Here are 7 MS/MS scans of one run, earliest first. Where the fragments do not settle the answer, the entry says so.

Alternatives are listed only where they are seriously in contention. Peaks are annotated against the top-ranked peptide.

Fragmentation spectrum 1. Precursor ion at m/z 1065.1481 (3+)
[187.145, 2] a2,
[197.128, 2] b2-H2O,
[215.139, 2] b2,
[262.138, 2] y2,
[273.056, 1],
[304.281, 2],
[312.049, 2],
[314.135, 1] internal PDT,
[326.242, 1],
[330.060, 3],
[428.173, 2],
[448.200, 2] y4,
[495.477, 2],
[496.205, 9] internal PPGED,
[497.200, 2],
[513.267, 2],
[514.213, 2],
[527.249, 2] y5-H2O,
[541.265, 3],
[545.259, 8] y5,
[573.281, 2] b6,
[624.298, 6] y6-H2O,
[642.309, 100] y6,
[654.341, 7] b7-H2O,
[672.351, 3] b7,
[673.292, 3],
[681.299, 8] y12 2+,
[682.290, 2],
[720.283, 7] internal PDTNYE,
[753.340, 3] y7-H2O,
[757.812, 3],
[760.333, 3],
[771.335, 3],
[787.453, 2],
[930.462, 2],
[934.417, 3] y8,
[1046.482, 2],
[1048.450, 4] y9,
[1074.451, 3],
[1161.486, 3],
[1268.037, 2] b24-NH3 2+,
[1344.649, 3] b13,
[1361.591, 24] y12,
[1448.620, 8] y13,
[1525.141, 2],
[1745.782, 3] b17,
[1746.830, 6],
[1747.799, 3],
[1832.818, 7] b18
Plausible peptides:
#1 ITETGAVKPTGEC[+57.0215]SGEQSPDTNYEPPGEDK: 0.90
Modified residues: carbamidomethylation on C13
Error: +5.7 ppm
Organism: Homo sapiens
Residues whose order the peaks leave open: I1-T2, E3-A6, K8-C13, S14-Q17, P19-T21, Y23-E24, G27-E28, D29-K30

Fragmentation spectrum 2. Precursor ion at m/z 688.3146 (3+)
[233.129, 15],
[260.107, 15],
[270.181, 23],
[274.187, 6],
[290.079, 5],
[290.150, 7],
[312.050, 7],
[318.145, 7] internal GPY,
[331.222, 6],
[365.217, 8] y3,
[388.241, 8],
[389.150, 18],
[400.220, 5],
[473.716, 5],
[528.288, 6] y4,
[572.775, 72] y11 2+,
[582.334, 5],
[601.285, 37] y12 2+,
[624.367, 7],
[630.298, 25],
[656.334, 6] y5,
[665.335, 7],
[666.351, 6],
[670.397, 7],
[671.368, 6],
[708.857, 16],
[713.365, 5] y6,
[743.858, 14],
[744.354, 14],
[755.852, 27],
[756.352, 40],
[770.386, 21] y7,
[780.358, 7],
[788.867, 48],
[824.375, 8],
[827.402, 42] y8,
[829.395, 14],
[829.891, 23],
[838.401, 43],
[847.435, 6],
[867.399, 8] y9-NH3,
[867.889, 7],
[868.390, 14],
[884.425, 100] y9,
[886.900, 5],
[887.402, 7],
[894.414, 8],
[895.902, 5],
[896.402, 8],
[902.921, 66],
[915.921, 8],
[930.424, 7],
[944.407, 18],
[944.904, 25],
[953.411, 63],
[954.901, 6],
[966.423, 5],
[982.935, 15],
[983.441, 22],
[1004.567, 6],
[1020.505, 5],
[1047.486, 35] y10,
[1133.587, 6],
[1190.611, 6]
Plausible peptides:
#1 [+42.0106]-GGNFGGRSSGPYGGGGQYFAK: 0.99
Modified residues: acetylation on the N-terminus
Error: -3.6 ppm
Residues whose order the peaks leave open: G1-S9, F19-K21

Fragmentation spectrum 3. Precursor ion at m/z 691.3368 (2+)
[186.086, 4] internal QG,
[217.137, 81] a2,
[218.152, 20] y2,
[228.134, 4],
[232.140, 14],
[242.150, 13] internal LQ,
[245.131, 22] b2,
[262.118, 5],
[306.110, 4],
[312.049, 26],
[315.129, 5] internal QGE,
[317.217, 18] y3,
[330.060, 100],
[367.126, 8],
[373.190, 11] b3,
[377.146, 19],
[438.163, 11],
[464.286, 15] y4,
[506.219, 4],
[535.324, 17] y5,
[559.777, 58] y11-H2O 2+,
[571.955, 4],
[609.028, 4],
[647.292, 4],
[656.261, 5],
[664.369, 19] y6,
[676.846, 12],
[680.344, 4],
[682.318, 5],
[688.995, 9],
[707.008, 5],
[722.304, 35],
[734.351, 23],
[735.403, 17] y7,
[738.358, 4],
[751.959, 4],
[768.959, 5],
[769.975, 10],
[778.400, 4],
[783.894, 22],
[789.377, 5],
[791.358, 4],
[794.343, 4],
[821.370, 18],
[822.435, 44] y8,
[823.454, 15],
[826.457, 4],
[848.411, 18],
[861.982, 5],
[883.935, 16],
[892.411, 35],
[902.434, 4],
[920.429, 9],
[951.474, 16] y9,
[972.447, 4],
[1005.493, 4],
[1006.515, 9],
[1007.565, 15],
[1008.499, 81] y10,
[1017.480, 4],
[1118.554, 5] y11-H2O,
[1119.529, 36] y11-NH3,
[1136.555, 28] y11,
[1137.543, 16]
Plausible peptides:
#1 MLQGESAEAFVAK isolated at M+1: 0.90
Modified residues: none
Organism: Homo sapiens
Residues whose order the peaks leave open: M1-L2, A12-K13

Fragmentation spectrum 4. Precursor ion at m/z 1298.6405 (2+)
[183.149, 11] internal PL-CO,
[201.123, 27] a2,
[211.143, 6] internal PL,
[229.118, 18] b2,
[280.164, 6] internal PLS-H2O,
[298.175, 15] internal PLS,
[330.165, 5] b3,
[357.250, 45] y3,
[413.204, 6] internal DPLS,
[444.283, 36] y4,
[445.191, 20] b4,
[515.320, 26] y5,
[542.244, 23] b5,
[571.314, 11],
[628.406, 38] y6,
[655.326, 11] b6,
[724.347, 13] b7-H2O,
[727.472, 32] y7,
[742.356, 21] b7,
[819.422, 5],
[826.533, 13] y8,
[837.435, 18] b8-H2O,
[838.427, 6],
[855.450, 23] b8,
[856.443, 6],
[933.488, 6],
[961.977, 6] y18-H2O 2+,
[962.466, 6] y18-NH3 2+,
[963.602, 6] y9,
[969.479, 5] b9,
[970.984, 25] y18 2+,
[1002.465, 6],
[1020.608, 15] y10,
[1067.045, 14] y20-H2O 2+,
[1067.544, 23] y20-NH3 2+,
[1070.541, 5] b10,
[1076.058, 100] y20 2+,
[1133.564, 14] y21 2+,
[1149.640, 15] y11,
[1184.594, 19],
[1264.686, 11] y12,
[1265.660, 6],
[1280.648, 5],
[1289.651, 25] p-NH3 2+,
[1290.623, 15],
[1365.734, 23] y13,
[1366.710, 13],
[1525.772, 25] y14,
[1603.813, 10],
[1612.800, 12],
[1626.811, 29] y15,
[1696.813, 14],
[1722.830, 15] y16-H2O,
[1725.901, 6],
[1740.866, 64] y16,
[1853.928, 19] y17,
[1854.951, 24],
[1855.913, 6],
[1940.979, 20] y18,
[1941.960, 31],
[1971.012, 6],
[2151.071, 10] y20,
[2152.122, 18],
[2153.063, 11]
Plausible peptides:
#1 DITDPLSLNTC[+57.0215]TDEGHVVLASPLK isolated at M+1: 0.90
Modified residues: carbamidomethylation on C11
Organism: Homo sapiens
Residues whose order the peaks leave open: D1-I2, P22-K24

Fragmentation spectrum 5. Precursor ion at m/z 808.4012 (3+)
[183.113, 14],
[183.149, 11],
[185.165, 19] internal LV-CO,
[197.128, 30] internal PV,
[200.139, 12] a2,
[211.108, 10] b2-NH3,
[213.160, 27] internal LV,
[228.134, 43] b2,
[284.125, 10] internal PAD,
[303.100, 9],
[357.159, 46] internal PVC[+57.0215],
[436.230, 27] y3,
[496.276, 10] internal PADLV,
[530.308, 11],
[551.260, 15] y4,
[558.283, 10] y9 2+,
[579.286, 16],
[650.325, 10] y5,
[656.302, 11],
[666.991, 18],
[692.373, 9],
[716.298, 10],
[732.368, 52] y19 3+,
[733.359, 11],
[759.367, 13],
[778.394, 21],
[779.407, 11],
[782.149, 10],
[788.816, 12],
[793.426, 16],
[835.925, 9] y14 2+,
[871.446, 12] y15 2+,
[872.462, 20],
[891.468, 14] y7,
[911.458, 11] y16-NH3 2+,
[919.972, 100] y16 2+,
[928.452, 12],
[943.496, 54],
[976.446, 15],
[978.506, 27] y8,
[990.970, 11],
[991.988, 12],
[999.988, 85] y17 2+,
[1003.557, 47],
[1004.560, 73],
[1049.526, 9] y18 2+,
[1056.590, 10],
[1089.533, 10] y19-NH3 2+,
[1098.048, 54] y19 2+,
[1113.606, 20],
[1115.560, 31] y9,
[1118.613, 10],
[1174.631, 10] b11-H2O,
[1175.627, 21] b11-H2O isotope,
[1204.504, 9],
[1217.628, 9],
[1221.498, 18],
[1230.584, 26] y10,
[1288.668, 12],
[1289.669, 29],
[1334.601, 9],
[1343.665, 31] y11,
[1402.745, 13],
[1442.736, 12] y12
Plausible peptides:
#1 INPVC[+57.0215]PADLVIDHSIQVDFNR isolated at M+1: 0.90
Modified residues: carbamidomethylation on C5
Organism: Homo sapiens
Residues whose order the peaks leave open: I1-N2, D8-L9, I15-Q16, F19-R21

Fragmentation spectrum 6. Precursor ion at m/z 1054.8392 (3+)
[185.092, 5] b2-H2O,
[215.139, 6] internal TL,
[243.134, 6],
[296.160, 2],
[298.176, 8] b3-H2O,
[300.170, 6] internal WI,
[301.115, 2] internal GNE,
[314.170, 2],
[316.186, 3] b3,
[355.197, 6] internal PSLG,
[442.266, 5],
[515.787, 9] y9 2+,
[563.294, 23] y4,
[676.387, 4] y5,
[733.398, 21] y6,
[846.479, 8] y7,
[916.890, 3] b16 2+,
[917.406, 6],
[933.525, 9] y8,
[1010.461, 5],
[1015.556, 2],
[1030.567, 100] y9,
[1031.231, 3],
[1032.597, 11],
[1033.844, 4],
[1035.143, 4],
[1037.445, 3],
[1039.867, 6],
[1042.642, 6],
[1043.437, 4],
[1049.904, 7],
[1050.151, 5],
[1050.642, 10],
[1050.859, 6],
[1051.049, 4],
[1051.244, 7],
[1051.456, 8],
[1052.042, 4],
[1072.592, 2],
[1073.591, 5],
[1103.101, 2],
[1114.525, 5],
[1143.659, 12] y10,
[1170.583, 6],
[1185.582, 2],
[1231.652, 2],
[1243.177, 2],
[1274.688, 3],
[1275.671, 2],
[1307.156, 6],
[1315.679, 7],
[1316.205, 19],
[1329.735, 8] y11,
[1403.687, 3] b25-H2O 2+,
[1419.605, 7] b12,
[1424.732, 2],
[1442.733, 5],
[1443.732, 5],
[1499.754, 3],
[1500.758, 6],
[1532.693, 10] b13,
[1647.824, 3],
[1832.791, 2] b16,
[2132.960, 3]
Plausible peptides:
#1 TTLAYGDMNHEWIGNEWLPSLGLPQYR isolated at M+1: 0.50
#2 TTLAYGDMNHEWIGN[+0.9840]EWLPSLGLPQYR: 0.35
A deamidated peptide is hard to tell from a heavier isotope of the unmodified one.
Organism: Homo sapiens

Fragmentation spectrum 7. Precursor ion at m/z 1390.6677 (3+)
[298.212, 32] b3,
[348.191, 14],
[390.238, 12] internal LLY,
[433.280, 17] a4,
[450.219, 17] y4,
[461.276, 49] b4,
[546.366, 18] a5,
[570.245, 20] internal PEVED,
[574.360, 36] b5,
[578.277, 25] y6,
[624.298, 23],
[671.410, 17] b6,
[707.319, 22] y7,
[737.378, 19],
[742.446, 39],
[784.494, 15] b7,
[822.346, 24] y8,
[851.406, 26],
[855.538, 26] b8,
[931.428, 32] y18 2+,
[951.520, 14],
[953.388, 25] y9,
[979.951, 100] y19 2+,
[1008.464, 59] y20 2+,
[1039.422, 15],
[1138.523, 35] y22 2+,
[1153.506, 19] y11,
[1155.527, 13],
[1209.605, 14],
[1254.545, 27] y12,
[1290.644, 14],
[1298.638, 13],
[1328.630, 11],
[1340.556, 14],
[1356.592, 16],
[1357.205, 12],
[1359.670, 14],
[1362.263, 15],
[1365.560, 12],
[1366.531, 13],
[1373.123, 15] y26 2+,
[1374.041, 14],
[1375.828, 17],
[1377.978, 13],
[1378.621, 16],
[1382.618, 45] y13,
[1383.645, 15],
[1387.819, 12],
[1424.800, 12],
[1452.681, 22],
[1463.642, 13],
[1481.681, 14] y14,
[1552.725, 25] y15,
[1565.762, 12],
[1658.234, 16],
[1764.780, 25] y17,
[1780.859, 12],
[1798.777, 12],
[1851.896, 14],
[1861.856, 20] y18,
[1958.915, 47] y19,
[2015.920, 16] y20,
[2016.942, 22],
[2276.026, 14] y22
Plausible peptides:
#1 ALLYLPIAPEVEDPEENPYGPPPDAVQTSLMDEGASSEK isolated at M+1: 0.75
#2 ALLYLPIAPEVEDPEEN[+0.9840]PYGPPPDAVQTSLMDEGASSEK: 0.15
A deamidated peptide is hard to tell from a heavier isotope of the unmodified one.
Organism: Homo sapiens

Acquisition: The specimen is from Homo sapiens. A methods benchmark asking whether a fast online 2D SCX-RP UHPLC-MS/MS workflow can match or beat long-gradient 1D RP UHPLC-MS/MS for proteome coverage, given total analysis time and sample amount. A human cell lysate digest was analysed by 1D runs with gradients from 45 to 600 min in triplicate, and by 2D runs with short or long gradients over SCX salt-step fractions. Experimental condition: material: cell lysate tryptic digest; method: 1D RP UHPLC-MS/MS, 360 min gradient. Digestion was done with trypsin. Peptides were fragmented with HCD.